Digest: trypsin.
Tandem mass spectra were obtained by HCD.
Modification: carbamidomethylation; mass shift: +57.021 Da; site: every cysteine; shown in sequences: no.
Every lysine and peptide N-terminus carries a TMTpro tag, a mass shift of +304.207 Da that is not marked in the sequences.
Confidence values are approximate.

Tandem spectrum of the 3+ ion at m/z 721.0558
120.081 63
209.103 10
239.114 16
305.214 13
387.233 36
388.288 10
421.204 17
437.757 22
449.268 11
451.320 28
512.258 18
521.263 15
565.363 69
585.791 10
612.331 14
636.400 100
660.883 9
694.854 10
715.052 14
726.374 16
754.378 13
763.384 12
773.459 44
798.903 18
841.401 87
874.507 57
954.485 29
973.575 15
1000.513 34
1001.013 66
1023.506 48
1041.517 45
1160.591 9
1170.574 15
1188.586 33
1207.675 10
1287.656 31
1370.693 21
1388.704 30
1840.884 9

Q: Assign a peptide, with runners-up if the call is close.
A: GSYNDLSFVTHANK
Confidence in the match: near certain, 99%
Next best: -

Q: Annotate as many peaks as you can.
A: 120.08 (Imm-F), 209.10 (int. HA), 239.11 (int. TH), 305.21 (intact tag), 387.23 (y4++), 437.76 (y5++), 449.27 (b2+), 451.32 (y1+), 565.36 (y2+), 612.33 (b3+), 636.40 (y3+), 660.88 (y9++), 715.05 (parent-H2O+++), 726.37 (b4+), 754.38 (b11-H2O++), 763.38 (b11++), 773.46 (y4+), 798.90 (b12++), 841.40 (b5+), 874.51 (y5+), 954.49 (b6+), 973.58 (y6+), 1023.51 (b7-H2O+), 1041.52 (b7+), 1160.59 (a8+), 1170.57 (b8-H2O+), 1188.59 (b8+), 1207.68 (y8+), 1287.66 (b9+), 1370.69 (b10-H2O+), 1388.70 (b10+)

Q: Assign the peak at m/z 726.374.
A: The identity of the m/z 726.374 peak is b4+: the first 4 residues (GSYN), charge 1+.

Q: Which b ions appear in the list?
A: b2, b3, b4, b5, b6, b7, b8, b9, b10, b11 and b12.

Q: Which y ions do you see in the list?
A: y1, y2, y3, y4, y5, y6, y8 and y9.

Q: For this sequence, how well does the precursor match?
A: Theoretical m/z 721.0560; mass error -0.2 ppm.